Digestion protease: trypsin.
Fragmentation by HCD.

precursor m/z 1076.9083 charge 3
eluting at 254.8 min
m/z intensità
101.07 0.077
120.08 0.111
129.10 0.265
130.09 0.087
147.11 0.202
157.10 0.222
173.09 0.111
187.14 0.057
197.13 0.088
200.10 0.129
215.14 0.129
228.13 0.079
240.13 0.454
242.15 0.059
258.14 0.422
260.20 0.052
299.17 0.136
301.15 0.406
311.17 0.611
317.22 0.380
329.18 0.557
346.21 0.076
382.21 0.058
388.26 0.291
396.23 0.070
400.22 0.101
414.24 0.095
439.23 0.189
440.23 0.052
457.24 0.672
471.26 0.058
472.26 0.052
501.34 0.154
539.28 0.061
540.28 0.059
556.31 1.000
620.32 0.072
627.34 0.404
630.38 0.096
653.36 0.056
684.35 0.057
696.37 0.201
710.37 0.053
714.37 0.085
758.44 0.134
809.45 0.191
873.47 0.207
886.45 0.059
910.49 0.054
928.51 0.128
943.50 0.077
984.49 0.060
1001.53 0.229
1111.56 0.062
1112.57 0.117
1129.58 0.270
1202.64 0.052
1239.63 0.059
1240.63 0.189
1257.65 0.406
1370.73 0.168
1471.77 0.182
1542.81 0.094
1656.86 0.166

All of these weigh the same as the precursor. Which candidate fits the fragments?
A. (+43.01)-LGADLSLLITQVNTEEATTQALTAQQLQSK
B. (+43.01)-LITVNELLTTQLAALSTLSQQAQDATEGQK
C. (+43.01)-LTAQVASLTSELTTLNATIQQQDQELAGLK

C, peptide (+43.01)-LTAQVASLTSELTTLNATIQQQDQELAGLK. Matched b and y ions per candidate: 2 for A, 2 for B and 22 for C.

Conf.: almost certain, 99%
Fragment matches:
101.07: immonium Q
129.10: a1
130.09: y1-NH3
147.11: y1
157.10: b1
173.09: internal TA
187.14: internal LT-CO
197.13: internal LT-H2O
200.10: internal AQ
215.14: internal LT
228.13: internal QV
240.13: b2-H2O
242.15: internal IQ
258.14: b2
260.20: y2
299.17: internal AQV
301.15: internal TAQ
311.17: b3-H2O
317.22: y3
329.18: b3
388.26: y4
400.22: internal TAQV
414.24: internal ATIQ
439.23: b4-H2O
457.24: b4
471.26: internal TIQQ
501.34: y5
539.28: b5-NH3
556.31: b5
620.32: y11-H2O++
627.34: b6
630.38: y6
696.37: b7-H2O
714.37: b7
758.44: y7
809.45: b8-H2O
873.47: y8
910.49: b9-H2O
928.51: b9
984.49: y9-NH3
1001.53: y9
1112.57: y10-NH3
1129.58: y10
1239.63: y11-H2O
1370.73: y12
1471.77: y13
1542.81: y14
1656.86: y15